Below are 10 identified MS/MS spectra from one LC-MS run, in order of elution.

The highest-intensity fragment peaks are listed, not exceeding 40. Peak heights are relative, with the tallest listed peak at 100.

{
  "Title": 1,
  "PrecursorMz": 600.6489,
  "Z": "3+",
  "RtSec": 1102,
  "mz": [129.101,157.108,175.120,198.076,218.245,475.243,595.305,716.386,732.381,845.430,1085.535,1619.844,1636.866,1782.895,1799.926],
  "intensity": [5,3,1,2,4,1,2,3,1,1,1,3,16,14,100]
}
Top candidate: RQQEREKELQHRY
Estimated confidence: 0.90
Lower-ranked matches: n/a
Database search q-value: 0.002
Taxon: Homo sapiens
Interpreted peaks: [(1799.926, "precursor+"), (716.386, "y5+"), (845.430, "y6+"), (475.243, "y3+"), (1085.535, "y8-NH3+")]

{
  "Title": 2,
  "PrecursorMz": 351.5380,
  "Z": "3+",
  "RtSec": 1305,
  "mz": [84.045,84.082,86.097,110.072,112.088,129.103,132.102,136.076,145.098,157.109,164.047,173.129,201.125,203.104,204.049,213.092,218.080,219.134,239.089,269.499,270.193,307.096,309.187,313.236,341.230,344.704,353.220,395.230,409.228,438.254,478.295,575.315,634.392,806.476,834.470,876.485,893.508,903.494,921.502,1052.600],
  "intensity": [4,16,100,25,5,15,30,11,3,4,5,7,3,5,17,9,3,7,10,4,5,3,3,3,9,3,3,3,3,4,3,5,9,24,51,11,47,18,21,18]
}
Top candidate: RLAHRAESL
Estimated confidence: 0.99
Lower-ranked matches: n/a
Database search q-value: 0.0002
Taxon: Homo sapiens
Interpreted peaks: [(86.097, "imm. L/I"), (834.470, "b7+"), (893.508, "a8+"), (132.102, "y1+"), (110.072, "imm. H"), (806.476, "a7+"), (921.502, "b8+"), (1052.600, "precursor+"), (903.494, "b8-H2O+"), (634.392, "b5+"), (341.230, "b3+"), (219.134, "y2+"), (270.193, "b2+"), (112.088, "imm. R-NH3"), (575.315, "y5+"), (84.045, "imm. E-H2O"), (313.236, "a3+"), (478.295, "b4+"), (344.704, "b6-NH3++"), (309.187, "b5-NH3++"), (353.220, "b6++"), (201.125, "y2-H2O+"), (409.228, "b7-NH3++")]

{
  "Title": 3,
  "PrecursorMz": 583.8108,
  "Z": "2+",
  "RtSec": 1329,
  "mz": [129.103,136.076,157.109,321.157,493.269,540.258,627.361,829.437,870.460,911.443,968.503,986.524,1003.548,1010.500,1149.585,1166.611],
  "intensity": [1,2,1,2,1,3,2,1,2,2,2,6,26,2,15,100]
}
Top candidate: RVNKEMARY
Estimated confidence: 0.90
Lower-ranked matches: n/a
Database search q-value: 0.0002
Taxon: Homo sapiens
Interpreted peaks: [(1166.611, "precursor+"), (540.258, "y4+"), (627.361, "b5+"), (911.443, "y7+"), (321.157, "y2-NH3+"), (968.503, "b8-NH3+"), (1010.500, "y8+"), (136.076, "imm. Y"), (493.269, "b8++"), (829.437, "b7+")]

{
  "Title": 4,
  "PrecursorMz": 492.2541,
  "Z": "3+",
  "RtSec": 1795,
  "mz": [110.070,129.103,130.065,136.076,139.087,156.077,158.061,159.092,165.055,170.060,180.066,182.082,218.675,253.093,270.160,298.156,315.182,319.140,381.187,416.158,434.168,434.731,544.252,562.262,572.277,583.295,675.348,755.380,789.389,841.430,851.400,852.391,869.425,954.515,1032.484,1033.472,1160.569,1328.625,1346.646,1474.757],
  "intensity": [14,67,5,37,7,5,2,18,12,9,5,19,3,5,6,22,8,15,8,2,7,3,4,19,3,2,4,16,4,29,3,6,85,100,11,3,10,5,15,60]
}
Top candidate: KWKDQNIKDHY
Estimated confidence: 0.99
Lower-ranked matches: n/a
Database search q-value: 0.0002
Taxon: Homo sapiens
Interpreted peaks: [(136.076, "imm. Y"), (298.156, "b2-NH3+"), (182.082, "y1+"), (562.262, "y4+"), (159.092, "imm. W"), (319.140, "y2+"), (1346.646, "y10+"), (110.070, "imm. H"), (1032.484, "y8+"), (1160.569, "y9+"), (381.187, "int(KDH)"), (315.182, "b2+"), (434.168, "y3+"), (1328.625, "y10-H2O+"), (544.252, "y4-H2O+"), (675.348, "y5+"), (789.389, "y6+"), (572.277, "y9-NH3++"), (416.158, "y3-H2O+")]

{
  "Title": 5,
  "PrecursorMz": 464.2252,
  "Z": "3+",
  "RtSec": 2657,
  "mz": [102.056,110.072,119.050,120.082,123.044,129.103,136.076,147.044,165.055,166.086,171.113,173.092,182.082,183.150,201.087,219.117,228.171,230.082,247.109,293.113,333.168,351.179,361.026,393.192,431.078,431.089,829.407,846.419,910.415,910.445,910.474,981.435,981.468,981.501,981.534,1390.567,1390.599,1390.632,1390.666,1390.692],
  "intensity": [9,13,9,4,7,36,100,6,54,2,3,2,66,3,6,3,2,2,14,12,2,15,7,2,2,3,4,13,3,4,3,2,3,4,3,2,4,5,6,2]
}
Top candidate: KVKDEYM[Oxidation]VAEY
Estimated confidence: 0.90
Lower-ranked matches: n/a
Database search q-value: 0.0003
Taxon: Homo sapiens
Interpreted peaks: [(136.076, "imm. Y"), (182.082, "y1+"), (247.109, "int(M[Oxidation]V)"), (293.113, "y2-H2O+"), (102.056, "imm. E"), (201.087, "int(AE)"), (910.445, "b7+"), (219.117, "int(M[Oxidation]V-CO)"), (171.113, "int(VA)"), (173.092, "int(AE-CO)"), (228.171, "b2+")]

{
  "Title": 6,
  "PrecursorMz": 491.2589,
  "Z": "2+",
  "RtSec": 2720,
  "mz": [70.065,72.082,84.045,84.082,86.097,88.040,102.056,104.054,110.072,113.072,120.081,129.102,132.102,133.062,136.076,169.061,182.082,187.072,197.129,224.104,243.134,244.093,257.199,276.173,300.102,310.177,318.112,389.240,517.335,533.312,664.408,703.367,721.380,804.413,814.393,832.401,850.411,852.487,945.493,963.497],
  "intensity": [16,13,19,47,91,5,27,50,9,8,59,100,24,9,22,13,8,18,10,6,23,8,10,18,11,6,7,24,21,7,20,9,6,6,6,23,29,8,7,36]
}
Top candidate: EGMFKKEL
Estimated confidence: 0.99
Lower-ranked matches: n/a
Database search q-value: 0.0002
Taxon: Homo sapiens
Interpreted peaks: [(86.097, "imm. L/I"), (120.081, "imm. F"), (104.054, "imm. M"), (84.082, "imm. K-NH3"), (850.411, "b7+"), (102.056, "a1+"), (389.240, "y3+"), (132.102, "y1+"), (243.134, "y2-H2O+"), (832.401, "b7-H2O+"), (517.335, "y4+"), (664.408, "y5+"), (84.045, "imm. E-H2O"), (276.173, "int(FK)"), (187.072, "b2+"), (169.061, "b2-H2O+"), (300.102, "b3-H2O+"), (257.199, "int(KK)"), (703.367, "b6-H2O+"), (533.312, "int(FKKE)"), (318.112, "b3+"), (721.380, "b6+")]

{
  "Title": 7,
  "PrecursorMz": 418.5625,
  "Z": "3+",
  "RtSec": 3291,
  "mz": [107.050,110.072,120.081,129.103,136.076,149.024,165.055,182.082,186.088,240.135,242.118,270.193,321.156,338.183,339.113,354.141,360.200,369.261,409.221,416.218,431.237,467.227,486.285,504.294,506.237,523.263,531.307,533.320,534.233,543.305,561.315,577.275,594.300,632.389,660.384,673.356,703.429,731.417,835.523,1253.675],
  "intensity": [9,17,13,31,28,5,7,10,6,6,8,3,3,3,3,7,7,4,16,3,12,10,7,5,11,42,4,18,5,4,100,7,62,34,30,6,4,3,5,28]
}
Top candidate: RLFSGVANARY
Estimated confidence: 0.99
Lower-ranked matches: n/a
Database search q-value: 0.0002
Taxon: Homo sapiens
Interpreted peaks: [(561.315, "b5+"), (594.300, "y5+"), (523.263, "y4+"), (632.389, "a6+"), (660.384, "b6+"), (136.076, "imm. Y"), (1253.675, "precursor+"), (533.320, "a5+"), (409.221, "y3+"), (120.081, "imm. F"), (506.237, "y4-NH3+"), (182.082, "y1+"), (486.285, "b4-H2O+"), (577.275, "y5-NH3+"), (186.088, "int(AN)"), (504.294, "b4+"), (703.429, "a7+"), (543.305, "b5-H2O+"), (321.156, "y2-NH3+"), (731.417, "b7+"), (270.193, "b2+"), (338.183, "y2+")]

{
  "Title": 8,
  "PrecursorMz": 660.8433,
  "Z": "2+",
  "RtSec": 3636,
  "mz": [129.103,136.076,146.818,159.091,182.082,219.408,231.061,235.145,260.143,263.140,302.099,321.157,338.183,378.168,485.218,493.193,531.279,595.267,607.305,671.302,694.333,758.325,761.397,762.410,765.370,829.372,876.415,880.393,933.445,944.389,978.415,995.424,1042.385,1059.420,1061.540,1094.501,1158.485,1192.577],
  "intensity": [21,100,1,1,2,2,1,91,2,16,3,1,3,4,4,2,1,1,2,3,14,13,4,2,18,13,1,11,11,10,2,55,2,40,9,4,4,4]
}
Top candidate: KMKGDYFRYL
Estimated confidence: 0.99
Lower-ranked matches: n/a
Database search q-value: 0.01
Interpreted peaks: [(136.076, "imm. Y"), (933.445, "y7+"), (1061.540, "y8+"), (761.397, "y5+"), (1192.577, "y9+"), (260.143, "b2+"), (876.415, "y6+"), (531.279, "y8++")]
Looks chimeric with: YVDDASWM[Oxidation]RY/2 at m/z 661.28, with y1+ 182.082, b2+ 263.140, y2+ 338.183, b3+ 378.168, y3+ 485.218, b4+ 493.193, y5+ 758.325, y7+ 944.389, y8+ 1059.420, y9+ 1158.485

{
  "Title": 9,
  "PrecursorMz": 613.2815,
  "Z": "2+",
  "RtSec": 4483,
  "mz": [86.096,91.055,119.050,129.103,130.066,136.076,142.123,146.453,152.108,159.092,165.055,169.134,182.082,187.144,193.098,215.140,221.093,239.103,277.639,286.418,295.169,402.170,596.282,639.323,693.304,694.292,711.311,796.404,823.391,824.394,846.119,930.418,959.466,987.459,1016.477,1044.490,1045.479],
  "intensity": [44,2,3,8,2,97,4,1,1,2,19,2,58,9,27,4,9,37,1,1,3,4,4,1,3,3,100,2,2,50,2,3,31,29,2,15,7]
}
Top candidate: RYFEDIYGY
Estimated confidence: 0.99
Lower-ranked matches: n/a
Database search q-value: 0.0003
Taxon: Homo sapiens
Interpreted peaks: [(711.311, "b5+"), (136.076, "imm. Y"), (182.082, "y1+"), (824.394, "b6+"), (86.096, "imm. L/I"), (239.103, "y2+"), (959.466, "a7+"), (987.459, "b7+"), (1044.490, "b8+"), (221.093, "y2-H2O+"), (596.282, "b4+"), (402.170, "y3+"), (694.292, "b5-NH3+"), (693.304, "b5-H2O+"), (796.404, "a6+")]

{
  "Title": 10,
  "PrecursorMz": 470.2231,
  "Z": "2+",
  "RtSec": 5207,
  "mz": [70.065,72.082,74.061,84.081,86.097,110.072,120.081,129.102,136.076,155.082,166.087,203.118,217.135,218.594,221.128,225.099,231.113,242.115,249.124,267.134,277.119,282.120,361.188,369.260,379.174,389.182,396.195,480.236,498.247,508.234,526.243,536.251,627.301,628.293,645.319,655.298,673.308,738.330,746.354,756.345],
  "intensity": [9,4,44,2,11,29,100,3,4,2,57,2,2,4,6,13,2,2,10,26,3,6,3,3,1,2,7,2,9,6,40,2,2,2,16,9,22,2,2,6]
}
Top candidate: HSGPFFTF
Estimated confidence: 0.99
Lower-ranked matches: n/a
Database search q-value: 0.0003
Taxon: Homo sapiens
Interpreted peaks: [(120.081, "imm. F"), (166.087, "y1+"), (74.061, "imm. T"), (526.243, "b5+"), (110.072, "imm. H"), (267.134, "y2+"), (673.308, "b6+"), (645.319, "a6+"), (225.099, "b2+"), (249.124, "y2-H2O+"), (655.298, "b6-H2O+"), (498.247, "a5+"), (70.065, "imm. P"), (396.195, "y3-H2O+"), (282.120, "b3+"), (756.345, "b7-H2O+"), (508.234, "b5-H2O+"), (389.182, "int(SGPF)"), (155.082, "int(GP)"), (242.115, "int(SGP)"), (379.174, "b4+")]

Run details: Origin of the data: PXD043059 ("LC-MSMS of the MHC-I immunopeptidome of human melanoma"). Organism of origin: Homo sapiens. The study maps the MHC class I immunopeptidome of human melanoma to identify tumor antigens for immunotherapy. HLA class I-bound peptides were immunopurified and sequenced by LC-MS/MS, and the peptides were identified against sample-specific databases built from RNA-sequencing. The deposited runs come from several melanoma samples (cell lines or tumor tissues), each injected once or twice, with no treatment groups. The sample: extract: MHC class I immunoprecipitated peptides. No protease digestion was performed before the peptides were measured. Instrument: orbitrap.